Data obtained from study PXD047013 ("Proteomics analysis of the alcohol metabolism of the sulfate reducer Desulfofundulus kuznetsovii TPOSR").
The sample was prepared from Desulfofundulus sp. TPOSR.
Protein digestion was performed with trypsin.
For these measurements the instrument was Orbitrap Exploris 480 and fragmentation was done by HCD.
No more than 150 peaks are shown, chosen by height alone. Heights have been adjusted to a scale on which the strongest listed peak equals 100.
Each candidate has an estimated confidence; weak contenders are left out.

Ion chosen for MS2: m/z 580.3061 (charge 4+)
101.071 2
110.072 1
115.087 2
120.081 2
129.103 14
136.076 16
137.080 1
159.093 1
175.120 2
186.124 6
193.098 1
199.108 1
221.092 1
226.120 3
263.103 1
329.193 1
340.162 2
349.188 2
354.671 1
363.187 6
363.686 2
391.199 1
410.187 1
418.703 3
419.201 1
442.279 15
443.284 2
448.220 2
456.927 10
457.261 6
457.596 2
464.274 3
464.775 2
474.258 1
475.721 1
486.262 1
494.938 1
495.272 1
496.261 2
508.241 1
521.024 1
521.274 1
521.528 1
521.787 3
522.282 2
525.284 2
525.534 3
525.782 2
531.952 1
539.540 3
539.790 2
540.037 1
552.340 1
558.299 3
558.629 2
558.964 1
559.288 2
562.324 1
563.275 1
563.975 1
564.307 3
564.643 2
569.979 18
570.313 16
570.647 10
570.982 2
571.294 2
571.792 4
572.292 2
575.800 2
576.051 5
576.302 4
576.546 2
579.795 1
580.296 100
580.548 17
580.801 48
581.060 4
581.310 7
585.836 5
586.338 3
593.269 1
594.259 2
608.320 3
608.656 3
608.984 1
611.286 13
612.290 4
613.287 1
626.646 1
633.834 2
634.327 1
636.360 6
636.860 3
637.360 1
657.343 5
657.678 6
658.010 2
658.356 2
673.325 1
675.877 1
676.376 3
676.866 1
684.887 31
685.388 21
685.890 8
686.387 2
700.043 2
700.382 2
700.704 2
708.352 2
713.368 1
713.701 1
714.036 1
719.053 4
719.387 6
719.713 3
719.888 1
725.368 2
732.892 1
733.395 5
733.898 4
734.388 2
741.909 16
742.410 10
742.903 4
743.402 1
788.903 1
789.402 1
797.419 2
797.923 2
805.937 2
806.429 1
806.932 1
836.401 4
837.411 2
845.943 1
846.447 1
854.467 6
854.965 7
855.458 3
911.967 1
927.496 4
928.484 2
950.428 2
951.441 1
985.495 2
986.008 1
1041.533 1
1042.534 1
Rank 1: FGKYDPQNPTKDRITDIGPR - 99%
Mods: none; Molecular formula: C102H160N30O32; Monoisotopic mass: 2317.1815 Da; Bonds covered: 13 of 19; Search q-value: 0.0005; Protein match: Dissimilatory sulfite reductase beta subunit (SAMN02745219_00873, A0A1M6DA33); Residues: 8-27; Precursor neutral mass: 2317.195 Da
Assignments:
| m/z | ion |
|---|---|
| 101.071 | imm Q |
| 120.081 | imm F |
| 136.076 | imm Y |
| 137.080 | imm Y iso1 |
| 175.120 | y1 |
| 186.124 | int. GK |
| 199.108 | int. PT |
| 226.120 | int. PQ |
| 329.193 | y3 |
| 340.162 | int. PQN |
| 349.188 | int. GKY |
| 354.671 | b6^2 |
| 410.187 | b7-NH3^2 |
| 418.703 | b7^2 |
| 442.279 | y4 |
| 443.284 | y4 iso1 |
| 456.927 | y12^3 |
| 457.261 | y12^3 iso1 |
| 457.596 | y12^3 iso2 |
| 464.274 | y8^2 |
| 464.775 | y8^2 iso1 |
| 475.721 | b8^2 |
| 494.938 | y13^3 |
| 495.272 | y13^3 iso1 |
| 496.261 | b4 |
| 521.787 | y9^2 |
| 569.979 | y15^3 |
| 570.313 | y15^3 iso1 |
| 570.647 | y15^3 iso2 |
| 570.982 | y15^3 iso3 |
| 575.800 | prec-H2O^4 |
| 576.051 | prec-NH3^4 |
| 576.302 | prec-NH3^4 iso1 |
| 585.836 | y10^2 |
| 586.338 | y10^2 iso1 |
| 593.269 | b5-H2O |
| 594.259 | b5-NH3 |
| 608.320 | y16^3 |
| 608.656 | y16^3 iso1 |
| 611.286 | b5 |
| 612.290 | b5 iso1 |
| 613.287 | b5 iso2 |
| 636.360 | y11^2 |
| 636.860 | y11^2 iso1 |
| 637.360 | y11^2 iso2 |
| 658.356 | y6 |
| 675.877 | y12-H2O^2 |
| 676.376 | y12-NH3^2 |
| 684.887 | y12^2 |
| 685.388 | y12^2 iso1 |
| 685.890 | y12^2 iso2 |
| 686.387 | y12^2 iso3 |
| 733.395 | y13-NH3^2 |
| 733.898 | y13-NH3^2 iso1 |
| 741.909 | y13^2 |
| 742.410 | y13^2 iso1 |
| 797.419 | y14-NH3^2 |
| 797.923 | y14-NH3^2 iso1 |
| 805.937 | y14^2 |
| 836.401 | b7 |
| 837.411 | b7 iso1 |
| 845.943 | y15-NH3^2 |
| 846.447 | y15-NH3^2 iso1 |
| 854.467 | y15^2 |
| 854.965 | y15^2 iso1 |